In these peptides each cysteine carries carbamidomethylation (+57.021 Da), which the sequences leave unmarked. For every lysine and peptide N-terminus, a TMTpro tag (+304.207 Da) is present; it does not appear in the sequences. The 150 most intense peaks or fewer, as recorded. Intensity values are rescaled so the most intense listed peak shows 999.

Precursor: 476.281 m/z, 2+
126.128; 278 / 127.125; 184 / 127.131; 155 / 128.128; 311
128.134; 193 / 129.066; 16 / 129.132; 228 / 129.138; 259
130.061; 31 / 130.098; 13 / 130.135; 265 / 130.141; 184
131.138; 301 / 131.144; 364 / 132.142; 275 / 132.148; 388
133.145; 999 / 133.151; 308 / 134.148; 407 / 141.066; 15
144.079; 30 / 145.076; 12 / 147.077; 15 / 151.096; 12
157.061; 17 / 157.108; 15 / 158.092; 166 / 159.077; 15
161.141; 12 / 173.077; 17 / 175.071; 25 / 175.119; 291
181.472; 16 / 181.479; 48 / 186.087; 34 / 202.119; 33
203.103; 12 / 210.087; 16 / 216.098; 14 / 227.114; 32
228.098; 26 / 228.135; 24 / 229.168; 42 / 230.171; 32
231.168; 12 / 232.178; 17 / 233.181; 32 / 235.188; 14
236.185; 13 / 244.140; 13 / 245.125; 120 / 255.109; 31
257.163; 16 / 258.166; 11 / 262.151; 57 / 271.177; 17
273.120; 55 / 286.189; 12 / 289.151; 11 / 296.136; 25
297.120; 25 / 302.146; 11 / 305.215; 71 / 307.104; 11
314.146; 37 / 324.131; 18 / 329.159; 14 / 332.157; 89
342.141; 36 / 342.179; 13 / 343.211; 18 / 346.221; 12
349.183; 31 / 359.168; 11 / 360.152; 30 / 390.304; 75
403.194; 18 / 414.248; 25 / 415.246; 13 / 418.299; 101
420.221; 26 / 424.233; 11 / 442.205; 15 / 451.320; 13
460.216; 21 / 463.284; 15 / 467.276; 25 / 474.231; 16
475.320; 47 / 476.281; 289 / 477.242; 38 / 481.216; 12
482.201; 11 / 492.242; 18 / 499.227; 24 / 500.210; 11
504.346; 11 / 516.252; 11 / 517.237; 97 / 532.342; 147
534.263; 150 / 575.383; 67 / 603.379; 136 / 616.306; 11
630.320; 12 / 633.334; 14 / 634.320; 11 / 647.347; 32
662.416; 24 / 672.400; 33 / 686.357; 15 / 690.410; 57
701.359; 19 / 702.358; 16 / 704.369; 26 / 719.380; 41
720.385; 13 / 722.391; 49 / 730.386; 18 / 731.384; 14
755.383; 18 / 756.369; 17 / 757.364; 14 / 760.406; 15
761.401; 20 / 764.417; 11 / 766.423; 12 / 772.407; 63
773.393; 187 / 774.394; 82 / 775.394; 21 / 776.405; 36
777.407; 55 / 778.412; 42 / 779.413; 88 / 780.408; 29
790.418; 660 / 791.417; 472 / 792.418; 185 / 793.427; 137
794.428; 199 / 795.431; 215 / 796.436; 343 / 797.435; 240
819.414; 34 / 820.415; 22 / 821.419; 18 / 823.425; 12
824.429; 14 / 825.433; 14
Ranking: {"IGGASSR": "high"}
Modifications: only the fixed ones | Formula: C33[13C]7H71N11[15N]2O13 | Calculated monoisotopic mass: 950.5470 Da | Share of listed intensity explained: 60% | Backbone bonds with an ion: 5 of 6 | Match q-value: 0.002 | Precursor neutral mass: 950.547 Da
Peaks accounted for: 126.13 -> reporter ion; 127.13 -> reporter ion; 127.13 -> reporter ion; 128.13 -> reporter ion; 128.13 -> reporter ion; 129.13 -> reporter ion; 129.14 -> reporter ion; 130.14 -> reporter ion; 130.14 -> reporter ion; 131.14 -> reporter ion; 131.14 -> reporter ion; 132.14 -> reporter ion; 132.15 -> reporter ion; 133.15 -> reporter ion; 133.15 -> reporter ion; 134.15 -> reporter ion; 157.11 -> y1-H2O; 158.09 -> y1-NH3; 175.12 -> y1; 186.09 -> internal GGA; 216.10 -> internal GAS; 244.14 -> y2-H2O; 245.13 -> y2-NH3; 262.15 -> y2; 273.12 -> internal GGAS; 305.22 -> cleaved tag; 332.16 -> y3-NH3; 349.18 -> y3; 390.30 -> a1; 403.19 -> y4-NH3; 418.30 -> b1; 420.22 -> y4; 460.22 -> y5-NH3; 467.28 -> precursor-H2O++; 476.28 -> precursor++; 504.35 -> a3; 516.25 -> y6-H2O; 517.24 -> y6-NH3; 532.34 -> b3; 534.26 -> y6; 575.38 -> a4; 603.38 -> b4; 662.42 -> a5; 672.40 -> b5-H2O; 690.41 -> b5

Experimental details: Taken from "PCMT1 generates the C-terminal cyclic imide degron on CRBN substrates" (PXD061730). The study covers Homo sapiens and Mus musculus. Sample details: run type: fraction series; material: hippocampus; tmt channels: wild type and Crbn knockout mice (4 each); fraction: 7. Proteolysis was carried out with trypsin. Instrument: Orbitrap Eclipse, HCD.